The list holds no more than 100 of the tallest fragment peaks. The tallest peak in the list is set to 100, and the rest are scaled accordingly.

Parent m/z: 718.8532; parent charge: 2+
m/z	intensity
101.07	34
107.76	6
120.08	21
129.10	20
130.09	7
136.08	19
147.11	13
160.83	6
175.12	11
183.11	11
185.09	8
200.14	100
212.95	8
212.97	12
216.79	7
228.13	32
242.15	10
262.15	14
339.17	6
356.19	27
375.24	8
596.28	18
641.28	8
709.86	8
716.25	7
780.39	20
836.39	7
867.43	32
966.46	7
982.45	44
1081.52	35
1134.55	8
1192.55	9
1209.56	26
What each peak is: 200.14: a2+ | 982.45: y8+ | 1081.52: y9+ | 101.07: immonium Q | 228.13: b2+ | 867.43: y7+ | 356.19: b3+ | 780.39: y6+ | 136.08: immonium Y | 596.28: y10-H2O++ | 262.15: y2+ | 175.12: y1+ | 242.15: IQ internal | 1192.55: y10-NH3+ | 375.24: y3+ | 339.17: b3-NH3+
Call: NIQVDSP[Oxidation]YEISR
Confidence: 70%

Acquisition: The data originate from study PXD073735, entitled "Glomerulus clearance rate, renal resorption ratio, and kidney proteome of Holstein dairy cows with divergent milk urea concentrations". Taxon: Bos taurus. Recorded for this sample: strain: German Holstein; material: kidney cortex and medulla; medium: total mixed ration, 15% crude protein. Enzymatic digestion was performed using trypsin. Instrument of acquisition: Q Exactive HF.